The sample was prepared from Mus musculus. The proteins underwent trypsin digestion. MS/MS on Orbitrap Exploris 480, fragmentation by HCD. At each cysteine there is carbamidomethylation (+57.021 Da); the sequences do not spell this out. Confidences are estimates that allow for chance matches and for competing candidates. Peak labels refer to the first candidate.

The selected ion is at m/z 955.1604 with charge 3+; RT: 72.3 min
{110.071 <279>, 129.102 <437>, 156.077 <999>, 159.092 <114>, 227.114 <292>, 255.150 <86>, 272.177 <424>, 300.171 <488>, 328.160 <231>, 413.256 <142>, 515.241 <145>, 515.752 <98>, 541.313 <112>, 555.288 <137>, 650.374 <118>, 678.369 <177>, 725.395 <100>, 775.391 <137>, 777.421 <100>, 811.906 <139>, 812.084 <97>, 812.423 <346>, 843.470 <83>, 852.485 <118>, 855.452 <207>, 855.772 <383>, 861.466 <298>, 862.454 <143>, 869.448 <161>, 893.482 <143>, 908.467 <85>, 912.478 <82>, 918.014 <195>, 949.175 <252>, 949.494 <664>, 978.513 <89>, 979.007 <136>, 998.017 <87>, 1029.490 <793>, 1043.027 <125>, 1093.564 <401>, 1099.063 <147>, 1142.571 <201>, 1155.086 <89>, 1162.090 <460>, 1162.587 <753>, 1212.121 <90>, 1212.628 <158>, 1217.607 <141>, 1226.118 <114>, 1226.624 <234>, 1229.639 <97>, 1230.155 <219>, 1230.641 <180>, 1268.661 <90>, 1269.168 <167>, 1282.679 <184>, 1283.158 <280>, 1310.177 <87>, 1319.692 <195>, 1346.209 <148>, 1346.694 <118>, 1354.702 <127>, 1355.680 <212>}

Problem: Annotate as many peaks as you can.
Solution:
110.071 H immonium
156.077 y1
159.092 W immonium
227.114 y2
272.177 a2
300.171 b2
328.160 y3
413.256 b3
515.241 y11 2+
541.313 b4
555.288 y6
650.374 y7-H2O
678.369 b5
725.395 y8
812.423 y9
861.466 b14 2+
869.448 y10
908.467 b7
918.014 b15 2+
949.175 prec-H2O 3+
949.494 prec-NH3 3+
978.513 y19 2+
979.007 y19 2+ isotope
998.017 b16 2+
1029.490 y11
1043.027 y20 2+
1093.564 y21 2+
1142.571 y12
1155.086 b20 2+
1162.090 y22 2+
1162.587 y22 2+ isotope
1212.121 b22 2+
1212.628 b22 2+ isotope
1217.607 y23-NH3 2+
1226.118 y23 2+
1226.624 y23 2+ isotope
1268.661 b23 2+
1269.168 b23 2+ isotope
1282.679 y24 2+
1310.177 b24-H2O 2+
1346.209 b25-NH3 2+
1354.702 b25 2+

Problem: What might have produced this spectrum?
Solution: WLLQHTEYRPQVAVICGSGLGGLTAH - very high

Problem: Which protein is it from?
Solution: Purine nucleoside phosphorylase (Pnp, P23492), residues 16 to 41; the same sequence is also encoded elsewhere (other genes: 2).

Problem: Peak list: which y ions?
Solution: y1, y2, y3, y6, y8, y9, y10, y11, y12, y19, y20, y21, y22, y23 and y24.

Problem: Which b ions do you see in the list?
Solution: b2, b3, b4, b5, b7, b14, b15, b16, b20, b22, b23 and b25.

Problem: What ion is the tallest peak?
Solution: m/z 156.077, ion y1, the last residue (H), charge 1+.